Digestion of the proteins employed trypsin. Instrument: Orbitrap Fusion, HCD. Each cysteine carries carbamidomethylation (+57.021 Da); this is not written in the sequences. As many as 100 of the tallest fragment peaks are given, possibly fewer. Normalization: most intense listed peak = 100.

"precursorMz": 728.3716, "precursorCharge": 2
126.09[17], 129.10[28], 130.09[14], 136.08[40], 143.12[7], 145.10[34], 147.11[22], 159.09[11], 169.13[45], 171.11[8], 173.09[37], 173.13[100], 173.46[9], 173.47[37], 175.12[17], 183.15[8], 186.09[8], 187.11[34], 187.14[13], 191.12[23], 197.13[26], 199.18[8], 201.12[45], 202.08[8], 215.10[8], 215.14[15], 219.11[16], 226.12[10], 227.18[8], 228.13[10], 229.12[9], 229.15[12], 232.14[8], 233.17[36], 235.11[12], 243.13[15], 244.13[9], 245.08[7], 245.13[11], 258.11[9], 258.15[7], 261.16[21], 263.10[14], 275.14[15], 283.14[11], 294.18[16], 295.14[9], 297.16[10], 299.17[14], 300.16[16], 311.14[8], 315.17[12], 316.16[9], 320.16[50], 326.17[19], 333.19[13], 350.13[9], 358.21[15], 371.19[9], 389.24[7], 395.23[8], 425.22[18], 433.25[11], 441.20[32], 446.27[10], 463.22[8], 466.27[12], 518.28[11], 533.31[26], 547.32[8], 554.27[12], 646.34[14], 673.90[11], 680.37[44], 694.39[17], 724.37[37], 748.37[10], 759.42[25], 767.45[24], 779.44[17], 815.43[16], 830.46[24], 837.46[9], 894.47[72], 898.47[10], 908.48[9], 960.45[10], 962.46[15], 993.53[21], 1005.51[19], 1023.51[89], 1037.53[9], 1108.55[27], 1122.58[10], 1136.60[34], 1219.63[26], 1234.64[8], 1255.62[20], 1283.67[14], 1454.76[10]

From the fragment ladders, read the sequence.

The precursor at m/z 728.3716 with charge 2+ has a neutral mass of 1454.729 Da.

The y-ion series, read from the C-terminus, with a start of 19.018 (water plus a proton):
y1 147.11: +128.09 = K
y3 389.24: +242.13 = maybe E + L/I, or K + N; order not shown
y4 518.28: +129.04 = E
y5 646.34: +128.06 = Q
y6 759.42: +113.08 = L/I
y7 830.46: +71.04 = A
y8 993.53: +163.07 = Y
y9 1108.55: +115.02 = D
y10 1255.62: +147.07 = F
Spacing between the final y ion and MH+: 200.12 = maybe L/I + S, or T + V; order not shown

b ladder, starting at 1.007 for a proton, read from the N-terminus:
b2 201.12: +200.11 = maybe L/I + S, or T + V; order not shown
b4 463.22: +262.10 = maybe D + F, or M + M; order not shown

Combined: [gap 200.11]FDYALQE[gap 242.13]K. These steps give only the mass of each gap. Each L may be isoleucine.

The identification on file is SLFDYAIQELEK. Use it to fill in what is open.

SL weighs 200.116, for the gap of 200.11.
LE weighs 242.127, for the gap of 242.13.
The peptide's calculated mass is 1454.729 Da.

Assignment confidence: 99%
Annotated peaks:
a_2: 173.13
b_2: 201.12
imm. Y: 136.08
y_1-H2O: 129.10
y_9: 1108.55
y_6: 759.42
y_7: 830.46
y_1: 147.11
y_8: 993.53
y_10: 1255.62
y_5: 646.34
y_1-NH3: 130.09
y_4: 518.28
internal-IQE: 371.19
internal-DYA: 350.13
b_4: 463.22
y_3: 389.24
y_2-H2O: 258.15